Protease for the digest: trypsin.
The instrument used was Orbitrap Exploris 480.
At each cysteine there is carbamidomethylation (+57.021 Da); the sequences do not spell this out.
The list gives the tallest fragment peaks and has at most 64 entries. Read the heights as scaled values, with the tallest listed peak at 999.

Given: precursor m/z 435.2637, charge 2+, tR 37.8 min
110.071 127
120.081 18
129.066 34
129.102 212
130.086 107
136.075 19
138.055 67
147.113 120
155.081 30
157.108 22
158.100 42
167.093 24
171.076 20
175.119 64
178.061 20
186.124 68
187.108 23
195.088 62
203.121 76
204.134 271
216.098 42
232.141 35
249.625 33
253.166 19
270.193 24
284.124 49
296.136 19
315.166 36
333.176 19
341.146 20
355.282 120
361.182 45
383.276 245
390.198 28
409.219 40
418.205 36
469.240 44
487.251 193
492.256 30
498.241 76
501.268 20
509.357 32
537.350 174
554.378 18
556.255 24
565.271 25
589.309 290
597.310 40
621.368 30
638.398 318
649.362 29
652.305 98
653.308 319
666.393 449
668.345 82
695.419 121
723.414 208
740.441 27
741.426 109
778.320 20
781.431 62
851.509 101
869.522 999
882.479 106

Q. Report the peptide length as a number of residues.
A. Number of residues: 8.

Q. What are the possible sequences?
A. RLIPGEGK (prob. 0.99)

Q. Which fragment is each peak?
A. 129.102: y(1)-H2O | 130.086: y(1)-NH3 | 147.113: y(1) | 186.124: y(2)-H2O | 187.108: y(2)-NH3 | 204.134: y(2) | 253.166: b(2)-NH3 | 270.193: b(2) | 284.124: int. PGE | 315.166: y(3)-H2O | 333.176: y(3) | 341.146: int. PGEG | 355.282: a(3) | 383.276: b(3) | 390.198: y(4) | 469.240: y(5)-H2O | 487.251: y(5) | 509.357: a(5) | 537.350: b(5) | 638.398: a(6) | 649.362: b(6)-NH3 | 666.393: b(6) | 695.419: a(7) | 723.414: b(7) | 869.522: precursor

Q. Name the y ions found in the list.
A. y1, y2, y3, y4 and y5.